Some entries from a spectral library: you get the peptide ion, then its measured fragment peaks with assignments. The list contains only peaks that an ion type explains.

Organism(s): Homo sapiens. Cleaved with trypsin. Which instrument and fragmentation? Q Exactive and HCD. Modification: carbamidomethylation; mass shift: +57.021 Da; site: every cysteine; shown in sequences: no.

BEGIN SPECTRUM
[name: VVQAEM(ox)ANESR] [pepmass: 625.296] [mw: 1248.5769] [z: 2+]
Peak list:
101.071;38 [imm. Q]
171.149;100 [a2]
172.107;9 [int QA-28]
175.119;6 [y1]
199.144;36 [b2]
200.103;12 [int QA]
228.134;18 [int VQ]
262.151;29 [y2]
277.085;5 [int EM(ox)]
299.171;6 [int VQA]
327.203;34 [b3]
329.145;6 [int QAE]
353.645;2 [y6-17^2]
362.158;6 [y6^2]
391.192;10 [y3]
398.240;7 [b4]
428.214;2 [int VQAE]
494.226;3 [y9-64^2]
505.235;22 [y4]
517.221;75 [y9-18^2]
526.228;8 [y9^2]
575.759;5 [y10^2]
576.273;33 [y5]
659.309;22 [y6-64]
723.308;30 [y6]
788.352;34 [y7-64]
834.337;5 [y7-18]
852.350;42 [y7]
859.388;69 [y8-64]
905.376;2 [y8-18]
906.363;2 [y8-17]
923.387;90 [y8]
970.421;17 [b9-18]
987.447;55 [y9-64]
1033.433;10 [y9-18]
1034.419;22 [y9-17]
1051.445;53 [y9]
1086.515;2 [y10-64]
1150.514;8 [y10]
END SPECTRUM
Confidence: 99%